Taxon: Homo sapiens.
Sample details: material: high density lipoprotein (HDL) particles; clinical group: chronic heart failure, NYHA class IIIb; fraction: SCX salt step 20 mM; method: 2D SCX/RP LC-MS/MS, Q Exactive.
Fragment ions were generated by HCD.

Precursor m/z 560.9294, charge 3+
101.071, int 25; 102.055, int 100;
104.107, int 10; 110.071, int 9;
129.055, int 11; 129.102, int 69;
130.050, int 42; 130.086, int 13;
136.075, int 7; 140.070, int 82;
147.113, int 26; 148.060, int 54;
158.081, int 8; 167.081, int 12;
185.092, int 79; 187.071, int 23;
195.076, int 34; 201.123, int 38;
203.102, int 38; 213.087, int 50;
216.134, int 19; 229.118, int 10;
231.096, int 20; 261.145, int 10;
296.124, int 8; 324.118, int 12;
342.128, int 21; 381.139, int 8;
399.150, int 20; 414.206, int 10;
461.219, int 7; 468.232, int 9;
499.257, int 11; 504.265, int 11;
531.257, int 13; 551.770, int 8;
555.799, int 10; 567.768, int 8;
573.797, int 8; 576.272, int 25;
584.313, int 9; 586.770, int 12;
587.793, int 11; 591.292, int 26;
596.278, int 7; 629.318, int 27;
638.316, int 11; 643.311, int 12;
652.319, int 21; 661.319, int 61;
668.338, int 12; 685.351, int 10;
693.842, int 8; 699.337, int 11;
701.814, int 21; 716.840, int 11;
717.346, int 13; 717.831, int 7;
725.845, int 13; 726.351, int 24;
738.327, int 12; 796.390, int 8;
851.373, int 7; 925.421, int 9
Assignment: ETEGLRQEM[+15.9949]SKDLE (near certain, 99%)
Precursor error: -0.5 ppm
Matched intensity: 54%
Bond coverage: 8 of 13
Protein match: Apolipoprotein A-I (APOA1, P02647)
Residues: 102-115
Species: Homo sapiens
Neutral mass: 1679.766 Da
Order not fixed by the main ion series: E1-T2, G4-L5, R6-E8, K11-D12
Explained peaks:
- 102.055: a1
- 661.319: y11 2+
- 148.060: y1
- 213.087: b2-H2O
- 130.050: y1-H2O
- 203.102: a2
- 201.123: internal-DL-CO
- 591.292: y5
- 576.272: y9 2+
- 101.071: imm Q
- 187.071: internal-EG
- 652.319: y11-H2O 2+
- 342.128: b3-H2O
- 701.814: b12-H2O 2+
- 231.096: b2
- 399.150: b4-H2O
- 216.134: internal-SK
- 717.346: y12-H2O 2+ isotope
- 725.845: y12 2+
- 738.327: y6
- 668.338: b6-H2O
- 716.840: y12-H2O 2+
- 504.265: y4
- 229.118: internal-DL
- 414.206: internal-RQE
- 261.145: y2
- 925.421: b8-H2O
- 796.390: b7-H2O
- 693.842: y12-CH4SO 2+